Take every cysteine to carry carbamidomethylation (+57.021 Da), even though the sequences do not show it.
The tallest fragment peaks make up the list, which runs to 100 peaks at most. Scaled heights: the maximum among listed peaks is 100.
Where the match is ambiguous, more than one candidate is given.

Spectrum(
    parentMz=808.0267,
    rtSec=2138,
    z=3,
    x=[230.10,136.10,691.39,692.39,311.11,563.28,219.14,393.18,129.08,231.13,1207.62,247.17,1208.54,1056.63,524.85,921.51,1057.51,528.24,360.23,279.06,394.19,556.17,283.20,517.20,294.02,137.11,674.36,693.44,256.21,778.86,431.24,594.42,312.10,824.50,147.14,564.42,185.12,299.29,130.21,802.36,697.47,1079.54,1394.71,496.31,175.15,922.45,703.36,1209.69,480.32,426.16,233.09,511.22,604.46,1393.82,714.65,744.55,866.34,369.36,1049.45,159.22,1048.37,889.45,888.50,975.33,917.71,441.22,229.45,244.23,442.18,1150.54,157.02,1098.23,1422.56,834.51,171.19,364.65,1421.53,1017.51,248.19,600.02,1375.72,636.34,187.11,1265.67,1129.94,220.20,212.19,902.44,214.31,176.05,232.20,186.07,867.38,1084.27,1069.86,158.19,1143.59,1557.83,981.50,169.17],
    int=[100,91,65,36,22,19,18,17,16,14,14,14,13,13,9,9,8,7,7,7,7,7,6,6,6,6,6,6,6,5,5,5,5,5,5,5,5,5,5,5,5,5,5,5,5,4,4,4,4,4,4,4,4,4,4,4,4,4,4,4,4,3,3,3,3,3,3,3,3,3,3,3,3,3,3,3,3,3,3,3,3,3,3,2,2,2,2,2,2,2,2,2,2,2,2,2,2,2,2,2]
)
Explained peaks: y1 (147.14), y3 (360.23), y4 (431.24), y5 (594.42), y6 (691.39), y8 (921.51), y9 (1049.45), y10 (1150.54), y11 (1207.62), y11^2 (604.46), y13 (1393.82), y13^2 (697.47), y14^2 (778.86), y18^2 (1056.63), b2 (311.11), b5 (703.36), y1-18 (129.08), y6-17 (674.36), y13-18 (1375.72), a2 (283.20), imm Y (136.10), y6 13C (692.39), y8 13C (922.45)
Candidates, best first:
#1 YM[Oxidation]YDNYYSVGTKDDPYAGRK	0.99
PTMs: oxidation on M2
Calculated mass: 2421.0583 Da
Mass error: -0.0 ppm
Share of listed intensity explained: 42%
Bond coverage: 13 of 19
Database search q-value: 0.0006
Residues whose order the peaks leave open: Y1-M2, Y3-N5, S8-V9, G18-R19

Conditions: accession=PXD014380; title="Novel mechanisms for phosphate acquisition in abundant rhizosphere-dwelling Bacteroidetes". The sample was obtained from Flavobacterium sp. 316. Conditions of this sample: strain: DSM2064 (UW101); treatment: phosphate deplete; dose: 50 µM KH2PO4; medium: Minimal A medium with glucose. The digesting enzyme was trypsin. MS instrument: Orbitrap Fusion ETD. Fragment masses are of low resolution, good to about 0.5 m/z.